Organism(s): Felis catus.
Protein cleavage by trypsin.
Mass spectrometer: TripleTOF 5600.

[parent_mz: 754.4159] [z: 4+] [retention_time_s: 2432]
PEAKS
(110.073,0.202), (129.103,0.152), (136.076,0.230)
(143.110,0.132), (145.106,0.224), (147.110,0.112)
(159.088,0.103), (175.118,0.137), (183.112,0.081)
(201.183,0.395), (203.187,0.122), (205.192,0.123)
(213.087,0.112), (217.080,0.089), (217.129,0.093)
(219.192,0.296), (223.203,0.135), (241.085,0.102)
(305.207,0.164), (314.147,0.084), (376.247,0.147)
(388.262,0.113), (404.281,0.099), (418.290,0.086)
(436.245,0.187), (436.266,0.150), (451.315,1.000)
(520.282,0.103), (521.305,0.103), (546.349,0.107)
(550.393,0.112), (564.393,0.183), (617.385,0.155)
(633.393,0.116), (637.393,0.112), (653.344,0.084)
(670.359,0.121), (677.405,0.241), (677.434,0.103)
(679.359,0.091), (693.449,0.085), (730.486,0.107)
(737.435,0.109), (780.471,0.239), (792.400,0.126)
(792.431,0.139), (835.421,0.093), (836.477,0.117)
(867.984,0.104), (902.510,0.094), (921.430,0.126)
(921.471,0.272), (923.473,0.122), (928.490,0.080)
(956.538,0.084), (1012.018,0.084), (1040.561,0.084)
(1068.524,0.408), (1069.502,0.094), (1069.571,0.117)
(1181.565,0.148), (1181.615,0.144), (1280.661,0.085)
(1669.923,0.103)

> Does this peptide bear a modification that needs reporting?
Yes, namely an iTRAQ 8-plex tag on the N-terminus, oxidation on M15 and an iTRAQ 8-plex tag on K21.

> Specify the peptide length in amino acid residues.
21 amino acid residues.

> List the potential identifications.
[iTRAQ8plex]-MLGGEEFLVPLRDNM[Oxidation]LVSELK[iTRAQ8plex] - 99%

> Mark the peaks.
y1 = 451.315, b7 = 1068.524, b6 = 921.471, y4 = 780.471, b1 = 436.245, y2 = 564.393, b8 = 1181.615, b5 = 792.431, y12^2 = 867.984, b9 = 1280.661, y3 = 693.449, b15^2 = 1012.018